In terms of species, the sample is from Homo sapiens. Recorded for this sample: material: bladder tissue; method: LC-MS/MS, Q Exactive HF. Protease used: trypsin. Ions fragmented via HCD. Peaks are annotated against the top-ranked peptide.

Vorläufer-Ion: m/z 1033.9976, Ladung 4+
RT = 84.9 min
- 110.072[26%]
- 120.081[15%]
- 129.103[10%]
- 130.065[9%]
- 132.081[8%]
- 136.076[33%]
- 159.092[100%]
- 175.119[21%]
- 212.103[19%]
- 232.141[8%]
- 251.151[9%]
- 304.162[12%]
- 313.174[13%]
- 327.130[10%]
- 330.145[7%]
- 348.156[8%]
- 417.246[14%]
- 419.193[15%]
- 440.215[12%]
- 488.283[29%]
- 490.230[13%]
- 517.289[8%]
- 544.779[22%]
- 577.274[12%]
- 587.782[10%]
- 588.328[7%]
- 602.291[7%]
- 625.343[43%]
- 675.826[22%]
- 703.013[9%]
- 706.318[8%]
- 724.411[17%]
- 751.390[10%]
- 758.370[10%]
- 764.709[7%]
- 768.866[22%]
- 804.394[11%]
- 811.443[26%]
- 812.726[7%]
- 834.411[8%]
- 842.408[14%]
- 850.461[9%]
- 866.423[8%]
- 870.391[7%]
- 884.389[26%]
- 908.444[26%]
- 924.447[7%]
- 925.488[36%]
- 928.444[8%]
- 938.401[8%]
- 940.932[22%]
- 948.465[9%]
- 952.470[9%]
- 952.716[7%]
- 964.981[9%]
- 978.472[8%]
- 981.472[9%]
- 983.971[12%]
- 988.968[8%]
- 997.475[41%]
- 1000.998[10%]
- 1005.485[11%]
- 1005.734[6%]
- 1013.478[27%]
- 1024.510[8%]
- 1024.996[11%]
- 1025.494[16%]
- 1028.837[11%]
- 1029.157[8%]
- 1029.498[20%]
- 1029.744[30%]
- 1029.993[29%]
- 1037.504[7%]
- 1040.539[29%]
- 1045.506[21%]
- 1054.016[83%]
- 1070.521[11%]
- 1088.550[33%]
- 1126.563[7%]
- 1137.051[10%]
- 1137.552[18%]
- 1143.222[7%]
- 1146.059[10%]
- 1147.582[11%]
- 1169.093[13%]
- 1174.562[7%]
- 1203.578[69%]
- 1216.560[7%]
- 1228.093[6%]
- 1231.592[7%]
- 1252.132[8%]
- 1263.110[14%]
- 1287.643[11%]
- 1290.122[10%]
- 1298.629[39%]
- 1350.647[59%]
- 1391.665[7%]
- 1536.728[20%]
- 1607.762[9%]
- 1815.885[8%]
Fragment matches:
175.119 → y1
304.162 → y2
417.246 → y3
488.283 → y4
625.343 → y5
313.174 → y5++
724.411 → y6
811.443 → y7
925.488 → y8
1088.550 → y9
544.779 → y9++
1203.578 → y10
602.291 → y10++
1350.647 → y11
675.826 → y11++
1536.728 → y12
768.866 → y12++
1607.762 → y13
1013.478 → y17++
1126.563 → y19++
1231.592 → y31+++
212.103 → b2
327.130 → b3
440.215 → b4
577.274 → b5
706.318 → b6
884.389 → b15++
940.932 → b16++
997.475 → b17++
1054.016 → b18++
703.013 → b18+++
1146.059 → b20++
1263.110 → b22++
842.408 → b22+++
1298.629 → b23++
1391.665 → b24++
988.968 → b17-NH3++
1045.506 → b18-NH3++
1137.051 → b20-H2O++
1137.552 → b20-NH3++
1290.122 → b23-NH3++
1029.498 → parent-NH3++++
251.151 → int LH
330.145 → int PSY-H2O
348.156 → int PSY
419.193 → int PSYA
490.230 → int PSYAA
110.072 → immonium H
120.081 → immonium F
136.076 → immonium Y
159.092 → immonium W
1029.744 → parent-NH3++++ M+1
1029.993 → parent-NH3++++ M+2
Best match: NPDLHEDNVTEQTHHIIIPSYAAWFDYNSVHAIER isolated at M+1
ID confidence: 90%
Competing matches: none
Share of listed intensity explained: 73%
Bonds covered: 23 of 34
From protein: SWI/SNF complex subunit SMARCC2 (SMARCC2, Q8TAQ2)
Protein's organism: Homo sapiens
Residues whose order the peaks leave open: N1-P2, D7-H15, P19-S20, Y21-A22